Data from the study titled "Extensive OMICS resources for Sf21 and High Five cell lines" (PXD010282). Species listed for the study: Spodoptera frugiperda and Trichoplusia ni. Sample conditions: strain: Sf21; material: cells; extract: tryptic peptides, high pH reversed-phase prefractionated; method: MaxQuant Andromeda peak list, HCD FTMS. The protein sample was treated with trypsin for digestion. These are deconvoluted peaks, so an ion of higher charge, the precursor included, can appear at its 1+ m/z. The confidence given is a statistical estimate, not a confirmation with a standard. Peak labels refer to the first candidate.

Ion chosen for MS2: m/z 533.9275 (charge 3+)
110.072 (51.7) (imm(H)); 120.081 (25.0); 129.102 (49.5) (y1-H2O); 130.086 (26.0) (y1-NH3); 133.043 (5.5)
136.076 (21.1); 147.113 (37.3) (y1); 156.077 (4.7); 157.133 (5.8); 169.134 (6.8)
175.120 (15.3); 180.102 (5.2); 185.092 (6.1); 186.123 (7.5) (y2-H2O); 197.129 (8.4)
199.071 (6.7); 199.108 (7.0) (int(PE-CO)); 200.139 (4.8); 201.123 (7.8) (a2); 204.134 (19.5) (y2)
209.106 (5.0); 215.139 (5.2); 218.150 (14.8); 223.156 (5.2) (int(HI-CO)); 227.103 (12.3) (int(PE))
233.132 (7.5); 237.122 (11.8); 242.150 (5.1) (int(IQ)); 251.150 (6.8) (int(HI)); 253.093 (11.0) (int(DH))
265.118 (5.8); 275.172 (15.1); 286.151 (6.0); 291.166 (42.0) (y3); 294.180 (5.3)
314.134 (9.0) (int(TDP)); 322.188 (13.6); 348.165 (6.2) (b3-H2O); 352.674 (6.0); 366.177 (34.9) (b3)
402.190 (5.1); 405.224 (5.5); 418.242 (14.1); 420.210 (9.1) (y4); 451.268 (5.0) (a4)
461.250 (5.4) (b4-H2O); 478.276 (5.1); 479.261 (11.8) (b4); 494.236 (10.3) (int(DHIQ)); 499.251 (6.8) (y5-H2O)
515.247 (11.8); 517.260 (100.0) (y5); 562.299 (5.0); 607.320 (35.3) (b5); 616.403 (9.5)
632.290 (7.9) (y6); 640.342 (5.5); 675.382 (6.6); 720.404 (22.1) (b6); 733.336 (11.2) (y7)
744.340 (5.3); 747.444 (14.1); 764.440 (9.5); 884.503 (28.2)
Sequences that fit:
* IDHIQLM(ox)TDPESGK	very strong, 99%
PTMs: oxidation on M7
Molecular formula: C67H110N18O25S
Share of listed intensity explained: 63%
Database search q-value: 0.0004
Source protein: RNA-binding protein 39 (LOC126910824, A0A2H1WHL4)
Position in protein: 346-359
Organism: Spodoptera frugiperda
Order not shown by the fragments: I1-H3